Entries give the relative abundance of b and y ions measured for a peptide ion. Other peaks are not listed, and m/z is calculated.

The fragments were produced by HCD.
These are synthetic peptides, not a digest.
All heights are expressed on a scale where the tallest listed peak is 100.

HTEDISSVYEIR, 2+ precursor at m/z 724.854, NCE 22
(175.119, 11) y1
(239.114, 100) b2
(288.203, 39) y2
(368.156, 13) b3
(417.246, 4) y3
(483.183, 29) b4
(516.735, 1) b9++
(580.309, 13) y4
(596.267, 34) b5
(656.325, 10) y11++
(679.377, 4) y5
(683.299, 9) b6
(766.409, 17) y6
(770.332, 2) b7
(853.441, 42) y7
(869.400, 8) b8
(966.525, 21) y8
(1032.463, 2) b9
(1081.552, 19) y9
(1161.506, 17) b10
(1210.595, 63) y10
(1274.590, 4) b11
(1311.643, 37) y11

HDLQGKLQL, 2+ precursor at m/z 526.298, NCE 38
(132.102, 7) y1
(253.093, 100) b2
(260.160, 12) y2
(340.180, 2) b6++
(366.177, 26) b3
(373.245, 3) y3
(396.722, 17) b7++
(460.751, 5) b8++
(494.236, 27) b4
(501.340, 3) y4
(551.257, 34) b5
(558.361, 8) y5
(679.352, 15) b6
(686.420, 2) y6
(792.436, 3) b7
(799.504, 2) y7
(914.531, 2) y8

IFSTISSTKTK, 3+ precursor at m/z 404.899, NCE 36
(147.113, 32) y1
(248.160, 28) y2
(261.160, 15) b2
(376.255, 19) y3
(476.769, 4) y9++
(477.303, 20) y4
(564.335, 33) y5
(651.367, 100) y6
(764.451, 23) y7
(865.499, 10) y8
(952.531, 5) y9

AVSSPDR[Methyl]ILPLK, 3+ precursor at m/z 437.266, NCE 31
(147.113, 35) y1
(171.113, 27) b2
(258.145, 1) b3
(260.197, 7) y2
(357.250, 43) y3
(377.271, 5) y6++
(470.334, 3) y4
(483.311, 29) y8++
(526.827, 14) y9++
(557.257, 5) b6
(570.343, 100) y10++
(583.418, 1) y5
(619.877, 6) y11++
(753.535, 2) y6
(868.561, 1) y7
(1052.646, 1) y9